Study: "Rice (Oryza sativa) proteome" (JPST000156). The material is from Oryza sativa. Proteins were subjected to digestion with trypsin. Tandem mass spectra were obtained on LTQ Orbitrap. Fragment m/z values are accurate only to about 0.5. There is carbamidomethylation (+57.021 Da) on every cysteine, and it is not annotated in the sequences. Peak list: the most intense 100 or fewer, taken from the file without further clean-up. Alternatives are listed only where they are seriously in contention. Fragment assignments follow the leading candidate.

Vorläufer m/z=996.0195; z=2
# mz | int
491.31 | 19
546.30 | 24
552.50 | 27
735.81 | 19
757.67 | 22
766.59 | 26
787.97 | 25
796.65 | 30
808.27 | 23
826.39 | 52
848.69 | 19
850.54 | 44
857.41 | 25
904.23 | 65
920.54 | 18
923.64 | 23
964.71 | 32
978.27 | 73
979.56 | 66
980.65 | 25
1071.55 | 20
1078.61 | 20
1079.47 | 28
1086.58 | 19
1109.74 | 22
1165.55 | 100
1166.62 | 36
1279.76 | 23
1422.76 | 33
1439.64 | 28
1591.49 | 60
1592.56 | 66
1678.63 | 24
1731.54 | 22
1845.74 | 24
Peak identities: 552.50 (y4), 850.54 (y7), 979.56 (y8), 1078.61 (y9), 1165.55 (y10), 1591.49 (y14), 796.65 (y14++), 1678.63 (y15), 904.23 (y16++), 826.39 (b8), 1439.64 (b14), 808.27 (b8-H2O), 1422.76 (b14-NH3), 980.65 (y8 isotope), 1166.62 (y10 isotope)
Best match: ALQSPESLSVENAIEYLK
How sure: 0.99
Elemental formula: C88H143N21O31 | Explained intensity: 54% | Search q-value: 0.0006 | Precursor neutral mass: 1990.024 Da | Order taken from the database: A1-L2, P5-L8, N12-I14, E15-K18